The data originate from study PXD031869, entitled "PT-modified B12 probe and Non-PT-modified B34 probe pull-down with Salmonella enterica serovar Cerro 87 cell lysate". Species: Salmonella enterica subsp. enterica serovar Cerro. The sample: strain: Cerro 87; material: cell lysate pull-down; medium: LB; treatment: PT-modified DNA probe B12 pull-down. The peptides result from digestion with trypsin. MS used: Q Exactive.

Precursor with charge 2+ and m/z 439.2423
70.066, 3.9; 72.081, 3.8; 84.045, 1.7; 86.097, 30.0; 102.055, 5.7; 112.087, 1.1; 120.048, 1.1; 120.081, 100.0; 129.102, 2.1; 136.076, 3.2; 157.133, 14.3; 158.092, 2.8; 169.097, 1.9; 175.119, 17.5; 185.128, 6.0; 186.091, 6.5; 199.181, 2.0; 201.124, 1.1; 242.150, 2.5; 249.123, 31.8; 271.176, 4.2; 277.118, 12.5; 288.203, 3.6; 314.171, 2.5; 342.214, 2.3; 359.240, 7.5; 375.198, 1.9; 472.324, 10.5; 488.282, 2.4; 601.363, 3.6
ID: FEELALR 99%
Elemental formula: C40H64N10O12
Calculated monoisotopic mass: 876.4705 Da
Precursor error: -0.5 ppm
Cleavages seen: 5 of 6
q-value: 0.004
Measured neutral mass: 876.470 Da
Ions assigned:
70.066, 3.9 none; 72.081, 3.8 none; 84.045, 1.7 imm. E-H2O; 86.097, 30.0 imm. L/I; 102.055, 5.7 imm. E; 112.087, 1.1 imm. R-NH3; 120.048, 1.1 none; 120.081, 100.0 imm. F; 129.102, 2.1 none; 136.076, 3.2 none; 157.133, 14.3 internal-LA-CO; 158.092, 2.8 y1-NH3; 169.097, 1.9 none; 175.119, 17.5 y1; 185.128, 6.0 internal-LA; 186.091, 6.5 none; 199.181, 2.0 none; 201.124, 1.1 none; 242.150, 2.5 none; 249.123, 31.8 a2; 271.176, 4.2 y2-NH3; 277.118, 12.5 b2; 288.203, 3.6 y2; 314.171, 2.5 internal-ELA; 342.214, 2.3 y3-NH3; 359.240, 7.5 y3; 375.198, 1.9 none; 472.324, 10.5 y4; 488.282, 2.4 none; 601.363, 3.6 y5